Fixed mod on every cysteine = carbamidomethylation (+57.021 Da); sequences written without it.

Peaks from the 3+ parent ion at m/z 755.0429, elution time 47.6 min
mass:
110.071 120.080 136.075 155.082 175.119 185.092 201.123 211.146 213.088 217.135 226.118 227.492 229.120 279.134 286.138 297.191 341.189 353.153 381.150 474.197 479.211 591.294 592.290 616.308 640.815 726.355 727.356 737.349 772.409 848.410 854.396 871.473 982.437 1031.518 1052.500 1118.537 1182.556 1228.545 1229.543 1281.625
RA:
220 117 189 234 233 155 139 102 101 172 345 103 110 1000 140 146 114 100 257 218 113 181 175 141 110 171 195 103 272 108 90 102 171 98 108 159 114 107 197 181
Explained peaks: 341.189 (y3 +HGK), 772.409 (y7), 871.473 (y8 +V), 1031.518 (y9 +C), 1118.537 (y10 +S), 1281.625 (y11 +Y), 155.082 (b2 +GP), 226.118 (b3 +A), 286.138 (int GID), 110.071 (imm(H)), 120.080 (imm(F)), 136.075 (imm(Y))
Possible identities: {"GPAVGIDLGTTYSCVGVFQHGK": "very likely, 90%"}
Modifications: only the fixed ones; Elemental formula: C100H155N27O31S; Calculated monoisotopic mass: 2262.1103 Da; Error: -1.5 ppm; Cleavages seen: 8 of 21; Taxon: Bos taurus; Precursor neutral mass: 2262.107 Da

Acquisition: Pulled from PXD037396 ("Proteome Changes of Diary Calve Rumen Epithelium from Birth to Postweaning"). The sample was prepared from Bos taurus. Sample conditions: strain: Holstein; material: rumen epithelium. The protease here was trypsin. Mass spectrometer Q Exactive HF, fragmentation HCD.